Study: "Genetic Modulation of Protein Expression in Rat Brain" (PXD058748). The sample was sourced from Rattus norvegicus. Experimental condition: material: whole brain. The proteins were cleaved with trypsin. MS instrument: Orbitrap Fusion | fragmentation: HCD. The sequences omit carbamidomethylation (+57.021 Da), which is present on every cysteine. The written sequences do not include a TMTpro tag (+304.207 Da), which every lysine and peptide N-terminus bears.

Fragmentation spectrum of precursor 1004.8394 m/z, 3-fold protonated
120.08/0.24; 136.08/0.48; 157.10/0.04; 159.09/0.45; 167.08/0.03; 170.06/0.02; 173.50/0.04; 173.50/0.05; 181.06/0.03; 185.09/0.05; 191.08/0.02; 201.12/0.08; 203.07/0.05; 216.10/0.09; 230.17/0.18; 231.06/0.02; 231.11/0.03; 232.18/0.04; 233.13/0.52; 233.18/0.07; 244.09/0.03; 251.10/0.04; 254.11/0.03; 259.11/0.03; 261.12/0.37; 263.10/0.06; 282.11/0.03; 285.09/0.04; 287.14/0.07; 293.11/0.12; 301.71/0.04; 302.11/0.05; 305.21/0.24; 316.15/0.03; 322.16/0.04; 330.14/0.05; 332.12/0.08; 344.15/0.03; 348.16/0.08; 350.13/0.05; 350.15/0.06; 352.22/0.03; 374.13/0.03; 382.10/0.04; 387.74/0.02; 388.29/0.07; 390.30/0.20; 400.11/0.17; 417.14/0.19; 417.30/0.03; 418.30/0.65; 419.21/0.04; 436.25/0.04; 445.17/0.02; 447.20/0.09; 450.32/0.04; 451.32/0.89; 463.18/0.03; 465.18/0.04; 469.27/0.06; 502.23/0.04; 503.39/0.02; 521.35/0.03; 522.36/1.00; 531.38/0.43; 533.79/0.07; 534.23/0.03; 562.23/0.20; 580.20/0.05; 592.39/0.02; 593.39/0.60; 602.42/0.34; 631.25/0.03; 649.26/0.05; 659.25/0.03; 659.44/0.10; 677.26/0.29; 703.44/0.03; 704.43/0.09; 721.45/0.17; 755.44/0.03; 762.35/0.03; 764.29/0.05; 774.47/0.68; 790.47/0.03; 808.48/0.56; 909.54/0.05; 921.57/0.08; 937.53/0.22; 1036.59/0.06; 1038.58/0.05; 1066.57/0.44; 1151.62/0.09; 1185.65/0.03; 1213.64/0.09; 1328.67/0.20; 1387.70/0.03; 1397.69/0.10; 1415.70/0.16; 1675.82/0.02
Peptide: ILAGDYEFDSPYWDDISQAAK
Match confidence: firm, 99%
Mods: only the fixed ones; Calculated monoisotopic mass: 3011.5050 Da; Share of listed intensity explained: 87%; Backbone bonds with an ion: 19 of 20; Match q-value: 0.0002; Source protein: CaM kinase-like vesicle-associated protein (Camkv, Q63092); Position in protein: 240-260; Taxon: Rattus norvegicus; Order not fixed by the main ion series: P11-Y12
Fragment matches: imm(F) = 120.08; imm(Y) = 136.08; int. SP-CO = 157.10; imm(W) = 159.09; int. SP-H2O = 167.08; int. SP = 185.09; int. IS = 201.12; int. DS = 203.07; int. SQ = 216.10; int. DD = 231.06; int. PY-CO = 233.13; int. AGD = 244.09; int. PY = 261.12; int. FD = 263.10; int. SQA = 287.14; int. YE = 293.11; int. WD = 302.11; intact tag = 305.21; int. DIS = 316.15; int. YW-CO = 322.16; int. SPY-H2O = 330.14; int. FDS-H2O = 332.12; int. DDI = 344.15; int. SPY = 348.16; int. FDS = 350.13; int. YW = 350.15; a1 = 390.30; int. WDD = 417.14; b1 = 418.30; int. PYW = 447.20; y1 = 451.32; int. DSPY = 463.18; int. YWD = 465.18; a2 = 503.39; y2 = 522.36; b2 = 531.38; int. SPYW = 534.23; int. PYWD = 562.23; int. YWDD = 580.20; y3 = 593.39; b3 = 602.42; b4 = 659.44; int. PYWDD = 677.26; y4-H2O = 703.44; y4-NH3 = 704.43; y4 = 721.45; b5 = 774.47; y5-H2O = 790.47; y5 = 808.48; a6 = 909.54; y6 = 921.57; b6 = 937.53; y7 = 1036.59; a7 = 1038.58; b7 = 1066.57; y8 = 1151.62; a8 = 1185.65; b8 = 1213.64; b9 = 1328.67; a10 = 1387.70; b10-H2O = 1397.69; b10 = 1415.70; b12 = 1675.82